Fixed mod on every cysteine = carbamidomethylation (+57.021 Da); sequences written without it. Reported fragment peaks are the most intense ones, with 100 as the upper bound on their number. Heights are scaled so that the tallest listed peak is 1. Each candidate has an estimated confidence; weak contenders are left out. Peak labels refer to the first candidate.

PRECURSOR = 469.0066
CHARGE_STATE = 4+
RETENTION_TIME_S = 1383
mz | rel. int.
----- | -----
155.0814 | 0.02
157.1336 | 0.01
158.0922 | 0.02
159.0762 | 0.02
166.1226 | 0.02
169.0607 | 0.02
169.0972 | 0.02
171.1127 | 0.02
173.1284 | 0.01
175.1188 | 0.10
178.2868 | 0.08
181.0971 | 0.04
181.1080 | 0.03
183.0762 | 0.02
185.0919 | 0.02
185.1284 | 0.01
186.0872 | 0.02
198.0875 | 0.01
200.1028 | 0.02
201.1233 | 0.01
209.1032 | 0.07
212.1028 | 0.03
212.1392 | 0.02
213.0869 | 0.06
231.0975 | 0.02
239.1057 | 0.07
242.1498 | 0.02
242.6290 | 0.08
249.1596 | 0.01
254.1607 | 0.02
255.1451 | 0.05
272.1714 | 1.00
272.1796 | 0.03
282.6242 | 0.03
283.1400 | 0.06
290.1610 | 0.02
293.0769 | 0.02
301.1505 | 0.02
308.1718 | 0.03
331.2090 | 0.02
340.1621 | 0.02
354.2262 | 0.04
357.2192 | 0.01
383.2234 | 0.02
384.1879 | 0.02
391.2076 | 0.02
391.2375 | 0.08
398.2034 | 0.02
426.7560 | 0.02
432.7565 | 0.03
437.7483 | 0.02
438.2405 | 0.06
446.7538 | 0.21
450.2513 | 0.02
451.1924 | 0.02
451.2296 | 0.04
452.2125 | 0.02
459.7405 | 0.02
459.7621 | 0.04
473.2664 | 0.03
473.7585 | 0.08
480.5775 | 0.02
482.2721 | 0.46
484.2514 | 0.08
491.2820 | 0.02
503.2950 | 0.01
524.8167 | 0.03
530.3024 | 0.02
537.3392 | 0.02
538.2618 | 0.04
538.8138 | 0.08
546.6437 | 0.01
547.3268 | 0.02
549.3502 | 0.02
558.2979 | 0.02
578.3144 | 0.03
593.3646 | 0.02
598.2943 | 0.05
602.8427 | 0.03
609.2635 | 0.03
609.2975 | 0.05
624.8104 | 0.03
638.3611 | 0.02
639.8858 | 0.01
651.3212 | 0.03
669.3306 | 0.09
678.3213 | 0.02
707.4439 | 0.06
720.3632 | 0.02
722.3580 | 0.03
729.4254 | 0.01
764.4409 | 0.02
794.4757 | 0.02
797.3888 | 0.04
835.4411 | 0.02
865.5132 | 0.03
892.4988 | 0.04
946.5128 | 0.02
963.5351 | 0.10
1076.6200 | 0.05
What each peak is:
157.13 int. AL-CO
158.09 y1-NH3
159.08 int. SA
171.11 int. VA
175.12 y1
181.11 int. AH-CO
185.09 int. PD-CO
185.13 int. AL
186.09 int. AN
200.10 int. AQ
209.10 int. AH
212.10 int. NP
213.09 int. PD
242.15 int. LQ
242.63 y4^2
254.16 y2-H2O
255.15 y2-NH3
272.17 y2
283.14 int. ANP
308.17 int. VAH
437.75 b9-H2O^2
438.24 b9-NH3^2
446.75 b9^2
473.27 b10-H2O^2
473.76 b10-NH3^2
482.27 b10^2
484.25 y4
530.30 b11-NH3^2
538.81 b11^2
549.35 b5
598.29 y5
602.84 b12^2
638.36 b13^2
651.32 y6-H2O
669.33 y6
722.36 y14-H2O^2
764.44 b8
797.39 y7
892.50 b9
946.51 b10-NH3
963.54 b10
1076.62 b11
Putative IDs: {"KIVAHGSAQALQANPDPR": "99%"}
Modified residues: none; Molecular formula: C80H133N27O25; Monoisotopic mass: 1871.9966 Da; Mass error: +0.4 ppm; Explained intensity: 68%; Cleavages seen: 10 of 17; Protein: Intermembrane phospholipid transport system ATP-binding protein MlaF (mlaF, P63388); Taxon: Escherichia coli; Measured neutral mass: 1871.997 Da

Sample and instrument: Sampled organism(s): Escherichia coli. The sample: run type: fraction series; strain: K12; material: affinity pull-down eluate from cell lysate; genotype: SPA-tagged nusG; treatment: anti-FLAG pull-down, bait NusG; extract: sulfo-SDA crosslinked tryptic peptides, peptide size exclusion fraction; fraction: SEC fraction 10. Peptides were generated by digestion with trypsin. These spectra were measured on Orbitrap Fusion Lumos.